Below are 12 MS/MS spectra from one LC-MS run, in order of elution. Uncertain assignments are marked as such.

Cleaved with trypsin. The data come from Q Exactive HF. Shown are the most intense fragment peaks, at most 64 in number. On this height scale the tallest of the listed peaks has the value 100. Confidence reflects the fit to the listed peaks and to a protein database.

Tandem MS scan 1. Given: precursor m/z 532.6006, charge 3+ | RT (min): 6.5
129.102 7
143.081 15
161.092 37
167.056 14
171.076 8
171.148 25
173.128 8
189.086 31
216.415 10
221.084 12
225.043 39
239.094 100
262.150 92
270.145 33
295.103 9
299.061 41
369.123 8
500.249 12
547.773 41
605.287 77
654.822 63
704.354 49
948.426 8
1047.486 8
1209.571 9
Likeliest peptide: STVVDSETGKSKDSR
Match probability: 0.90
Alternatives: n/a
Elemental formula: C63H110N20O28 | Share of listed intensity explained: 58% | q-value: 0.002 | Observed mass: 1594.780 Da
Peak labels: {"161.09": "a2", "171.08": "b2-H2O", "189.09": "b2", "262.15": "y2", "270.15": "b3-H2O", "547.77": "y10++", "605.29": "y11++", "654.82": "y12++", "704.35": "y13++", "1209.57": "y11"}

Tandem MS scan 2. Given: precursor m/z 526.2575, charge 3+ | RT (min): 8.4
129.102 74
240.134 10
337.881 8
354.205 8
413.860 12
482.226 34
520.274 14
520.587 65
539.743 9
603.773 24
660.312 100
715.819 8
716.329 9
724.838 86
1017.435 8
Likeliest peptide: KEIQDETDRETGR
Match probability: 0.90
Alternatives: n/a
Elemental formula: C62H105N21O27 | Share of listed intensity explained: 73% | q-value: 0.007 | Observed mass: 1575.751 Da
Peak labels: {"240.13": "b2-H2O", "354.21": "b3-NH3", "482.23": "y8++", "520.59": "p-NH3+++", "539.74": "y9++", "603.77": "y10++", "660.31": "y11++", "716.33": "y6-NH3", "724.84": "y12++"}

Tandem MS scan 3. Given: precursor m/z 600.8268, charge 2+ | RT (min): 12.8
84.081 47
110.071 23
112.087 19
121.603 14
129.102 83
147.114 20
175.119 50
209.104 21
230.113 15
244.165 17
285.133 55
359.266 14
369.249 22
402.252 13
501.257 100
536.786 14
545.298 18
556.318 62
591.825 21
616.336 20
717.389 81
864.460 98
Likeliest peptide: KAHFTAPSSVR
Match probability: 0.99
Alternatives: n/a
Elemental formula: C53H85N17O15 | Share of listed intensity explained: 69% | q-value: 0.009 | Observed mass: 1199.639 Da
Peak labels: {"84.08": "Imm-K-NH3", "110.07": "Imm-H", "112.09": "Imm-R-NH3", "175.12": "y1", "209.10": "int. AH", "285.13": "int. HF", "501.26": "y9++", "536.79": "y10++", "545.30": "y5", "591.83": "p-H2O++", "616.34": "y6", "717.39": "y7", "864.46": "y8"}

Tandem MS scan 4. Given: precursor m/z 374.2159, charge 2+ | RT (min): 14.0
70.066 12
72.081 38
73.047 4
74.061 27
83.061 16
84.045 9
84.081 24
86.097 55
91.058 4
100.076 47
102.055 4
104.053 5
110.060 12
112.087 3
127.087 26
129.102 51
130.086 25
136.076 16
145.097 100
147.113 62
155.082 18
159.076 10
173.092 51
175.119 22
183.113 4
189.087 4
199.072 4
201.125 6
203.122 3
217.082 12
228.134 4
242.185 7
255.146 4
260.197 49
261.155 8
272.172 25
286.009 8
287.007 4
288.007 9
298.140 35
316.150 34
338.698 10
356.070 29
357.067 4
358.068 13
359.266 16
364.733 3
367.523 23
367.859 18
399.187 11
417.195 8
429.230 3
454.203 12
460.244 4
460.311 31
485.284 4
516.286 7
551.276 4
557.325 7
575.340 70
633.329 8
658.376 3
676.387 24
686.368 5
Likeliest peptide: ATDTVIK
Match probability: 0.95
Alternatives: n/a
Elemental formula: C32H58N8O12 | Share of listed intensity explained: 66% | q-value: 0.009 | Observed mass: 746.417 Da
Peak labels: {"72.08": "Imm-V", "74.06": "Imm-T", "84.08": "Imm-K-NH3", "86.10": "Imm-L/I", "129.10": "y1-H2O", "130.09": "y1-NH3", "145.10": "a2", "147.11": "y1", "155.08": "b2-H2O", "173.09": "b2", "183.11": "int. TV-H2O", "189.09": "int. TD-CO", "199.07": "int. TD-H2O", "201.13": "int. TV", "217.08": "int. TD", "242.19": "y2-H2O", "260.20": "y2", "298.14": "int. DTV-H2O", "316.15": "int. DTV", "338.70": "y6++", "359.27": "y3", "417.20": "int. TDTV", "460.31": "y4", "557.33": "y5-H2O", "575.34": "y5", "658.38": "y6-H2O", "676.39": "y6"}

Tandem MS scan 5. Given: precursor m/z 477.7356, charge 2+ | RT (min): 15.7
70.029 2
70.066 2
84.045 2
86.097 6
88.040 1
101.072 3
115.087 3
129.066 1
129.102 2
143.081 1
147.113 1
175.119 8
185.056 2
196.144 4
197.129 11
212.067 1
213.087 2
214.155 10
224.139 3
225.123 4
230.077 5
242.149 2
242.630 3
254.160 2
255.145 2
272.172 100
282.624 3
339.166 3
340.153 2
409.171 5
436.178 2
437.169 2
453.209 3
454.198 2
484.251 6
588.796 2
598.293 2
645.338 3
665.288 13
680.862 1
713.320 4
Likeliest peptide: QLDPNDPR
Match probability: 0.30
Alternatives: QLDNPPDR (confidence 0.20)
Observed mass: 953.457 Da
Peak labels (first sequence): {"70.07": "Imm-P", "84.05": "Imm-Q-NH3", "86.10": "Imm-L/I", "88.04": "Imm-D", "101.07": "a1", "175.12": "y1", "213.09": "int. DP", "214.16": "a2", "224.14": "b2-H2O", "225.12": "b2-NH3", "230.08": "int. ND", "242.15": "b2", "254.16": "y2-H2O", "255.15": "y2-NH3", "272.17": "y2", "339.17": "b3-H2O", "340.15": "b3-NH3", "598.29": "y5", "665.29": "b6-H2O", "713.32": "y6"}

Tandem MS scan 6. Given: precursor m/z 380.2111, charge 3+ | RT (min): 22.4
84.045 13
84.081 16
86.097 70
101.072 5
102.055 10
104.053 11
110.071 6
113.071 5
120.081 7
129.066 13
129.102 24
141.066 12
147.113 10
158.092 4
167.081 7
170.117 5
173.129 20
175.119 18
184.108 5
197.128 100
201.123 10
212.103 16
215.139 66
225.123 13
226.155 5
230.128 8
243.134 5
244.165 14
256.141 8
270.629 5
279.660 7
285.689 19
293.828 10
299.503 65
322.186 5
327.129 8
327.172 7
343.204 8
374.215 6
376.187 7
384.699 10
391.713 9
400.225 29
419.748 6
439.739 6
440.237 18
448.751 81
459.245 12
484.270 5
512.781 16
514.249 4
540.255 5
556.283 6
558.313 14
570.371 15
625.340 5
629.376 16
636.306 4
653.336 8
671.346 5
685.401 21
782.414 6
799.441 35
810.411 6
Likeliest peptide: ELPNDGRIPK
Match probability: 0.90
Alternatives: n/a
Elemental formula: C49H83N15O16 | Share of listed intensity explained: 60% | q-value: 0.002 | Observed mass: 1137.611 Da
Peak labels: {"84.05": "Imm-E-H2O", "84.08": "Imm-K-NH3", "86.10": "Imm-L/I", "102.06": "a1", "129.10": "y1-H2O", "147.11": "y1", "184.11": "int. PN-CO", "212.10": "int. PN", "215.14": "a2", "225.12": "b2-H2O", "226.16": "y2-H2O", "243.13": "b2", "244.17": "y2", "285.69": "y5++", "299.50": "y8+++", "327.13": "int. PND", "343.20": "y6++", "391.71": "y7-NH3++", "400.23": "y7++", "440.24": "y8-NH3++", "448.75": "y8++", "540.26": "int. PNDGR", "570.37": "y5", "653.34": "int. PNDGRI", "685.40": "y6", "782.41": "y7-NH3", "799.44": "y7"}

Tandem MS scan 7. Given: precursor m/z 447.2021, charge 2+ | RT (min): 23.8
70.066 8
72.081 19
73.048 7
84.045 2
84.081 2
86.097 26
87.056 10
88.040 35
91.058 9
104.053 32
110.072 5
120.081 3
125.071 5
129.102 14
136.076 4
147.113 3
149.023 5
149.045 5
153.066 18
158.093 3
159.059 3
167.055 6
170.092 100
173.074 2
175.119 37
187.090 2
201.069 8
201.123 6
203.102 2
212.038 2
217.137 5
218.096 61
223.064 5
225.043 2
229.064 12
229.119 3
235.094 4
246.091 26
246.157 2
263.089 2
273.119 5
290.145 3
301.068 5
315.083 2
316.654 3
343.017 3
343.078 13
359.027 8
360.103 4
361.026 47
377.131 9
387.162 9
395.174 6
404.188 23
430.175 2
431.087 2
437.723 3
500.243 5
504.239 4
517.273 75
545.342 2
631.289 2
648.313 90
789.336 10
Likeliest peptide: NMMLNDR
Match probability: 0.90
Alternatives: n/a
Elemental formula: C34H60N12O12S2 | Share of listed intensity explained: 56% | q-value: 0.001 | Observed mass: 892.390 Da
Peak labels: {"86.10": "Imm-L/I", "87.06": "a1", "88.04": "Imm-D", "104.05": "Imm-M", "158.09": "y1-NH3", "175.12": "y1", "218.10": "a2", "229.06": "b2-NH3", "235.09": "int. MM-CO", "246.09": "b2", "263.09": "int. MM", "273.12": "y2-NH3", "290.15": "y2", "360.10": "b3-NH3", "377.13": "b3", "387.16": "y3-NH3", "404.19": "y3", "500.24": "y4-NH3", "517.27": "y4", "631.29": "y5-NH3", "648.31": "y5"}

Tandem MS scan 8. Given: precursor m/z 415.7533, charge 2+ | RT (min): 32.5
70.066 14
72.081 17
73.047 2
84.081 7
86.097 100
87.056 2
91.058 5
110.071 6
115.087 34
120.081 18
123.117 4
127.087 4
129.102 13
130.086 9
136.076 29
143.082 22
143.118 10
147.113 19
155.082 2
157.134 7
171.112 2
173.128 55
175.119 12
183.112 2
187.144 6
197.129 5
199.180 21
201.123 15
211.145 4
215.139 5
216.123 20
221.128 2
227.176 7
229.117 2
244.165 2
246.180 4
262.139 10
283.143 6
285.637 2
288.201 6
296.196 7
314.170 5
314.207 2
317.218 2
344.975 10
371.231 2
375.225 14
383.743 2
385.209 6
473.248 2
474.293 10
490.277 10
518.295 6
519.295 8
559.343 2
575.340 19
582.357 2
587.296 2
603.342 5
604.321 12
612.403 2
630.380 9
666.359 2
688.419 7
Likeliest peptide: AALTVLDK
Match probability: 0.95
Alternatives: n/a
Elemental formula: C37H67N9O12 | Share of listed intensity explained: 44% | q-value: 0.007 | Observed mass: 829.492 Da
Peak labels: {"72.08": "Imm-V", "84.08": "Imm-K-NH3", "86.10": "Imm-L/I", "115.09": "a2", "129.10": "y1-H2O", "130.09": "y1-NH3", "143.08": "b2", "147.11": "y1", "262.14": "y2", "296.20": "int. LTV-H2O", "314.21": "int. LTV", "371.23": "y7-H2O++", "375.23": "y3", "474.29": "y4", "575.34": "y5", "688.42": "y6"}

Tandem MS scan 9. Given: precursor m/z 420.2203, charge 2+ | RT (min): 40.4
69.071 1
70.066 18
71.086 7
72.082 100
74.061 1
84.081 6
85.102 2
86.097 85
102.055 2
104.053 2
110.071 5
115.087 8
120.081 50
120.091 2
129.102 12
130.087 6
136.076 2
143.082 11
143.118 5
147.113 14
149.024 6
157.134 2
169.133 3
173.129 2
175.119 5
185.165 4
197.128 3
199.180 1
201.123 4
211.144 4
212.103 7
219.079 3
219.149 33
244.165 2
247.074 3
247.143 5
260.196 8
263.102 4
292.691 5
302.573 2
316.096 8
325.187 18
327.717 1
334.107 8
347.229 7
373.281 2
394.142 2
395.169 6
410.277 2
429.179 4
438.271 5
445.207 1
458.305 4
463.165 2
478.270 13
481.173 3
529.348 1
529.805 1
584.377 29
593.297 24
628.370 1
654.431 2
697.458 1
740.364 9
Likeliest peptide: VFDTMVK
Match probability: 0.60
Alternatives: n/a
Observed mass: 838.426 Da
Peak labels: {"72.08": "Imm-V", "74.06": "Imm-T", "84.08": "Imm-K-NH3", "104.05": "Imm-M", "120.08": "Imm-F", "129.10": "y1-H2O", "130.09": "y1-NH3", "147.11": "y1", "219.15": "a2", "247.14": "b2", "263.10": "int. FD", "445.21": "b4-H2O", "478.27": "y4", "593.30": "y5", "740.36": "y6"}

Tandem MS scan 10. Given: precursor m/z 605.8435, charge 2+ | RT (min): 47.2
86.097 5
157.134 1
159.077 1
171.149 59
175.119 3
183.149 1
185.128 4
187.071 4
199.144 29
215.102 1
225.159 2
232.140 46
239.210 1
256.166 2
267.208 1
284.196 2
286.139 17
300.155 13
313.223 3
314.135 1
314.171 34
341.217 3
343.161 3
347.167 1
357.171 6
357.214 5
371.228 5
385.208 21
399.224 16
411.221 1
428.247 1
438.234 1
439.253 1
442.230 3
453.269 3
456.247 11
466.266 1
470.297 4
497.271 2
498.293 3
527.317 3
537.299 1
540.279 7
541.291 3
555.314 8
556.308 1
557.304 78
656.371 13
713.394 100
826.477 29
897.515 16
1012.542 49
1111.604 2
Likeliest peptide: unknown
Observed mass: 1209.672 Da

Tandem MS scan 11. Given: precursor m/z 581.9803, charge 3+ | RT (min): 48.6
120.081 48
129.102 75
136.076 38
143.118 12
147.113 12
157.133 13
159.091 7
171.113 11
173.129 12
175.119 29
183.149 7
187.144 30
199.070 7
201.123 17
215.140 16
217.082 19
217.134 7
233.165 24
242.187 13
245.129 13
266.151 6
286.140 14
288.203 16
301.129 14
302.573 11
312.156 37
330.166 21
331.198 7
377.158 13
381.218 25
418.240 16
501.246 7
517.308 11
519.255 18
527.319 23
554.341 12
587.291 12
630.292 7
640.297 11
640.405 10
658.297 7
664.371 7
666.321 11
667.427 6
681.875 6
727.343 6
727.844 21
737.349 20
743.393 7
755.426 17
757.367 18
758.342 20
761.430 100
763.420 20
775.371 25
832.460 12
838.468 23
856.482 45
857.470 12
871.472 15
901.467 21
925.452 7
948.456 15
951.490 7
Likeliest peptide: LKGLDIDTIQQHYTV
Match probability: 0.99
Alternatives: n/a
Elemental formula: C78H126N20O25 | Share of listed intensity explained: 31% | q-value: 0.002 | Observed mass: 1742.919 Da
Peak labels: {"136.08": "Imm-Y", "201.12": "y2-H2O", "242.19": "b2", "286.14": "int. GLD", "312.16": "int. IDT-H2O", "330.17": "int. IDT", "501.25": "y4-H2O", "519.26": "y4", "527.32": "b5", "630.29": "y5-NH3", "640.41": "b6", "681.88": "b12++", "755.43": "b7", "757.37": "y6-H2O", "758.34": "y6-NH3", "775.37": "y6", "838.47": "b8-H2O", "856.48": "b8"}

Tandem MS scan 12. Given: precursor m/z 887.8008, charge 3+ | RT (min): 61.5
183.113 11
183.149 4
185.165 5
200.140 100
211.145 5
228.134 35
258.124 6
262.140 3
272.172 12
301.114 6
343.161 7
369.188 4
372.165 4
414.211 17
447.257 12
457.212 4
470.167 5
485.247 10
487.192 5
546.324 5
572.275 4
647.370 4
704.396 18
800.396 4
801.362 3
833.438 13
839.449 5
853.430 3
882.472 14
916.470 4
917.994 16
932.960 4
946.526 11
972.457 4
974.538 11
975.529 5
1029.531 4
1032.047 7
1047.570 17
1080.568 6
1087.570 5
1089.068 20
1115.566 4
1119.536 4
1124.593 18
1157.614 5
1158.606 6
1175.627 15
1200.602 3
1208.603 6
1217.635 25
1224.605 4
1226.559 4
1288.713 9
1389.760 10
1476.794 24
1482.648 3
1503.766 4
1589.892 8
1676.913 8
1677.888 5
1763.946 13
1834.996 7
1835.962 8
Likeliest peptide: NIWANDFAASLSTLQALEGIVGKDK
Match probability: 0.90
Alternatives: n/a
Elemental formula: C119H189N31O38 | Share of listed intensity explained: 46% | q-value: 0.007 | Observed mass: 2660.381 Da
Peak labels: {"200.14": "a2", "228.13": "b2", "258.12": "int. WA", "262.14": "y2", "301.11": "int. AND", "372.17": "int. WAN", "414.21": "b3", "447.26": "y4", "485.25": "b4", "487.19": "int. WAND", "546.32": "y5", "974.54": "y19++", "1032.05": "y20++", "1080.57": "y21-NH3++", "1089.07": "y21++", "1124.59": "y22++", "1217.64": "y23++"}